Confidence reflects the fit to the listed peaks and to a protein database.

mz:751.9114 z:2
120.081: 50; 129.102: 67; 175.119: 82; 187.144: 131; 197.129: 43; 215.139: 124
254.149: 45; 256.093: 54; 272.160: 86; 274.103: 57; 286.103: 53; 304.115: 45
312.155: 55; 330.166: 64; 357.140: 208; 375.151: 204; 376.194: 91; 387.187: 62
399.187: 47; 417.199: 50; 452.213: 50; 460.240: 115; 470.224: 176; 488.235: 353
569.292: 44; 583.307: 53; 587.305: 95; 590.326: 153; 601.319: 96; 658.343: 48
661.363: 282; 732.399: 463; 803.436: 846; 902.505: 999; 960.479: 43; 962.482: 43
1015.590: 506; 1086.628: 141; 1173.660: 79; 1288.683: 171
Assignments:
902.505	y9
803.436	y8
1015.590	y10
732.399	y7
488.235	b5
661.363	y6
375.151	int(TDSA)
470.224	b5-H2O
1288.683	y13
590.326	y5
1086.628	y11
187.144	a2
215.139	b2
460.240	a5
601.319	b6
376.194	y3
272.160	int(SAI)
175.119	y1
1173.660	y12
330.166	b3
387.187	int(DSAI)
274.103	int(DSA)
312.155	b3-H2O
256.093	int(DSA-H2O)
286.103	int(TDS-H2O)
583.307	b6-H2O
417.199	b4
399.187	b4-H2O
254.149	int(SAI-H2O)
304.115	int(TDS)
197.129	b2-H2O
ID: ITDSAIVAAATLSNR
ID confidence: firm, 99%
Formula: C63H111N19O23
Precursor error: -1.2 ppm
Matched intensity: 90%
Cleavages seen: 11 of 14

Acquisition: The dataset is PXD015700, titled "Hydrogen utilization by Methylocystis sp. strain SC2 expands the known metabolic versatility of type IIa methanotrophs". The sample originates from Methylocystis hydrogenophila. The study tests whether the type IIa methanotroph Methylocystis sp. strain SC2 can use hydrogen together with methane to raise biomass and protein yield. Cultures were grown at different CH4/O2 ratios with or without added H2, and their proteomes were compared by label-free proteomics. The proteins underwent trypsin digestion. Data acquired on Q Exactive.